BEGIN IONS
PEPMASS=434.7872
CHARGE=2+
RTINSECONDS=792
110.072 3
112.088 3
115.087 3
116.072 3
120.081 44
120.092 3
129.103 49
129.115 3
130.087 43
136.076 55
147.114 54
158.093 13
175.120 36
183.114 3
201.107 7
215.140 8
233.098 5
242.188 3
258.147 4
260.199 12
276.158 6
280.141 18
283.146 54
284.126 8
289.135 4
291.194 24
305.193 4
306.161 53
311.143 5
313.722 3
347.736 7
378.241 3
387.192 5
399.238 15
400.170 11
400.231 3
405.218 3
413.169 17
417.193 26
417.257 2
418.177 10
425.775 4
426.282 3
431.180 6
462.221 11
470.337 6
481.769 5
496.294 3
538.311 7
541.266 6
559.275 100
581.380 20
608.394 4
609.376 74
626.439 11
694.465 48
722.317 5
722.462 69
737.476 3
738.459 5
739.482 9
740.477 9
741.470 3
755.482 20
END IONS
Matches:
1. LERPLLK (prob. 0.99)
PTMs: none
Chemical formula: C40H73N11O10
Calculated monoisotopic mass: 867.5542 Da
Precursor mass error: +6.5 ppm
Intensity explained: 43%
Bonds covered: 6 of 6
Termini: one end was not made by the enzyme
Order not shown by the fragments: none
Assignments:
mz,ion
609.376,b5
722.462,b6
147.114,y1
129.103,y1-H2O
694.465,a6
130.087,y1-NH3
755.482,y6
581.380,a5
399.238,b3
260.199,y2
626.439,y5
215.140,a2
470.337,y4
738.459,y6-NH3
305.193,b5^2
496.294,b4
129.115,Imm-R
242.188,y2-H2O
737.476,y6-H2O
112.088,Imm-R-NH3
313.722,y5^2
378.241,y6^2

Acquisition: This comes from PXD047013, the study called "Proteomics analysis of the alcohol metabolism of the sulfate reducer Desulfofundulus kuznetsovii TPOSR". Sample organism: Desulfofundulus sp. TPOSR. Experimental condition: strain: TPOSR (DSM 110707); genome: GCF_011393055.1; material: cells; treatment: methanol (20 mM) as electron donor; time: mid-exponential phase. Proteolysis: trypsin. Peptides were fragmented with HCD and the spectra were recorded on Orbitrap Exploris 480.